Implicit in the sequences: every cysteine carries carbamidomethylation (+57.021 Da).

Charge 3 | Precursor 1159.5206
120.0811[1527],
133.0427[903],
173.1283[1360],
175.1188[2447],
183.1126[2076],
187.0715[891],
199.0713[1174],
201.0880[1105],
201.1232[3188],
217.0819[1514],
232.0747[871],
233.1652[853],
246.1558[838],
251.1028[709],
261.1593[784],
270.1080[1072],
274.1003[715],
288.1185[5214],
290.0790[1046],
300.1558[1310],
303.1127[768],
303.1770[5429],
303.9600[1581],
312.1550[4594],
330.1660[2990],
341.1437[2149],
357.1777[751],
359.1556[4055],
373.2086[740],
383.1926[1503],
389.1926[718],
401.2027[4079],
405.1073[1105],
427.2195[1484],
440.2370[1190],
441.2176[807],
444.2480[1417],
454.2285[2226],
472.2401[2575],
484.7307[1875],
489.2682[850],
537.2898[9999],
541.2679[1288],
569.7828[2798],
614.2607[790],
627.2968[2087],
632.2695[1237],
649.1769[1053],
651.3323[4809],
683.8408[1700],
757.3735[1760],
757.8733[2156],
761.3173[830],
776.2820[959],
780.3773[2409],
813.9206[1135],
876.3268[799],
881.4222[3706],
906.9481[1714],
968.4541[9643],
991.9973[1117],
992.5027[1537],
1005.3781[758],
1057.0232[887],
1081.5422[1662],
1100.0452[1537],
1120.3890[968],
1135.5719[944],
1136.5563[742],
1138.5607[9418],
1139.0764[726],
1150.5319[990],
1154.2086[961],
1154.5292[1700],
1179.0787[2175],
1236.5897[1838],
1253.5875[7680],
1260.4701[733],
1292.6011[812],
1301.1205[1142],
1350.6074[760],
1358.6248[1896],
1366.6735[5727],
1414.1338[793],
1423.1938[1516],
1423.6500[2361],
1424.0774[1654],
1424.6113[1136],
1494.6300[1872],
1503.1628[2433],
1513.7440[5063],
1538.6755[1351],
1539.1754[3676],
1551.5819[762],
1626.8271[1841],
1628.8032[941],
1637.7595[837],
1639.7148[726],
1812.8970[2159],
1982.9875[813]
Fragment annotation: 175.1188: y_1 +R | 246.1558: y_2 +A | 303.1770: y_3 +G | 440.2370: y_4 +H | 537.2898: y_5 +P | 651.3323: y_6 +N | 780.3773: y_7 +E | 881.4222: y_8 +T | 441.2176: y_8++ | 968.4541: y_9 +S | 484.7307: y_9++ | 1081.5422: y_10 +L | 541.2679: y_10++ | 1138.5607: y_11 +G | 569.7828: y_11++ | 1253.5875: y_12 +D | 627.2968: y_12++ | 1366.6735: y_13 +L | 683.8408: y_13++ | 1513.7440: y_14 +F | 757.3735: y_14++ | 1626.8271: y_15 +L | 813.9206: y_15++ | 1812.8970: y_17 +GE | 906.9481: y_17++ | 1982.9875: y_19 +GL | 991.9973: y_19++ | 1100.0452: y_21++ +SE | 1135.5719: y_22++ +A | 1179.0787: y_23++ +S | 1236.5897: y_24++ +D | 1301.1205: y_25++ +E | 1358.6248: y_26++ +D | 1503.1628: y_28++ +CE | 1538.6755: y_29++ +A | 201.1232: b_2 +LS | 330.1660: b_3 +E | 401.2027: b_4 +A | 472.2401: b_5 +A | 632.2695: b_6 +C | 761.3173: b_7 +E | 1005.3781: b_9 +DE | 1551.5819: b_15 | 1292.6011: y_25-NH3++ | 1414.1338: y_27-H2O++ | 1494.6300: y_28-NH3++ | 183.1126: b_2-H2O | 312.1550: b_3-H2O | 383.1926: b_4-H2O | 454.2285: b_5-H2O | 614.2607: b_6-H2O | 1260.4701: b_12-H2O | 173.1283: a_2 | 373.2086: a_4 | 444.2480: a_5 | 187.0715: internal EG | 199.0713: internal SE-H2O | 201.0880: internal EA | 217.0819: internal SE | 232.0747: internal AC | 233.1652: internal LF-CO | 261.1593: internal LF | 270.1080: internal SEA-H2O | 288.1185: internal SEA | 290.0790: internal CE | 300.1558: internal EGL | 303.1127: internal AAC | 341.1437: internal ENP | 357.1777: internal EGLG | 359.1556: internal SEAA | 405.1073: internal CED | 489.2682: internal LFLD | 120.0811: Imm-F | 133.0427: Imm-C(cam) | 757.8733: y_14++ 13C | 992.5027: y_19++ 13C | 1539.1754: y_29++ 13C
Shortlist:
1) LSEAACEDEDSASEGLGELFLDGLSTENPHGAR (confidence 99%)
Chemical formula: C143H222N40O59S
Precursor error: +2.2 ppm
Explained intensity: 88%
Bonds covered: 29 of 32
Residues the ladder does not order: L1-S2, S13-E14, G17-E18

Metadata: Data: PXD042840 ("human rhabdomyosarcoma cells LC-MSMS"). Organism(s): Homo sapiens. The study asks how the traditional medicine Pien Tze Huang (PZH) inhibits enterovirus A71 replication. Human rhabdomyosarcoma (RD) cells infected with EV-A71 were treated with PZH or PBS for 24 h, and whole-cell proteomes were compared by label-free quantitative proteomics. Experimental condition: run type: blank. The protease used was trypsin. The peptide ions were fragmented by HCD; the mass spectrometer was Q Exactive HF.